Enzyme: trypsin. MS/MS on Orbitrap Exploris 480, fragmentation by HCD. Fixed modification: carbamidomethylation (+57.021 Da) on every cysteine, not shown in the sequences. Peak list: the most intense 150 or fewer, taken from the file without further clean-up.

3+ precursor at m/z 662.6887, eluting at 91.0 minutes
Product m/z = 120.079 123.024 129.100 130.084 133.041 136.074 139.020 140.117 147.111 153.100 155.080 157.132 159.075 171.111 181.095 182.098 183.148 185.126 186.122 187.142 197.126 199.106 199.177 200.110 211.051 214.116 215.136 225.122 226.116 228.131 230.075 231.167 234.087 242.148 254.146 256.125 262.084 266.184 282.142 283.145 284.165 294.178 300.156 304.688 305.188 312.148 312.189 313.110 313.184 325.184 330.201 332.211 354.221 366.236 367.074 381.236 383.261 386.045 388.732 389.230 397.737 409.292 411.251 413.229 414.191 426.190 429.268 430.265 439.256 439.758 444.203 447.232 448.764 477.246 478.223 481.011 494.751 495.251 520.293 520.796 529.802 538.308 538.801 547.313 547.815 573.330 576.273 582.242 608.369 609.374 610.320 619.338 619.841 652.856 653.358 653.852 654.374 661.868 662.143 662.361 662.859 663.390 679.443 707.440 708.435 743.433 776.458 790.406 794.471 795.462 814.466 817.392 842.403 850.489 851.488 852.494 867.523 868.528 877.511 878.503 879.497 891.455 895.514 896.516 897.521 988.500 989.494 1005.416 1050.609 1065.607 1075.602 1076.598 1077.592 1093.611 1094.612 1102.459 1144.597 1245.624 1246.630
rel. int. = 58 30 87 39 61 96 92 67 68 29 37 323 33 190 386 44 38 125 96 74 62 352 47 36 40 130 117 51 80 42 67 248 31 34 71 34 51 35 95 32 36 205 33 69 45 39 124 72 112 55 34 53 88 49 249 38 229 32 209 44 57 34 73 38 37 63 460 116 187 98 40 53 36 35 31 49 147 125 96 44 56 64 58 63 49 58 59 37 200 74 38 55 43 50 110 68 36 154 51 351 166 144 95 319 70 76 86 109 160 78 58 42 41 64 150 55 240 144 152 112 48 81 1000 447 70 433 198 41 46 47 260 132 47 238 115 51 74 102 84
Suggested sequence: ALNDTIITGVPTTIEYHK
Assignment confidence: 99%
Calculated monoisotopic mass: 1985.0470 Da | Mass error: -1.4 ppm | Matched intensity: 15% | Cleavages seen: 11 of 17 | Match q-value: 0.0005 | Measured neutral mass: 1985.044 Da | Order not fixed by the main ion series: A1-L2, N3-D4, T5-I7, G9-V10, T13-I14
Peak identities: 129.100 [y1-H2O]; 130.084 [y1-NH3]; 136.074 [imm Y]; 147.111 [y1]; 157.132 [a2]; 185.126 [b2]; 282.142 [b3-NH3]; 283.145 [b3-NH3 isotope]; 284.165 [y2]; 414.191 [b4]; 447.232 [y3]; 494.751 [y8++]; 495.251 [y8++ isotope]; 576.273 [y4]; 610.320 [b6-H2O]; 790.406 [y6]; 891.455 [y7]; 988.500 [y8]; 1144.597 [y10]; 1245.624 [y11]; 1246.630 [y11 isotope]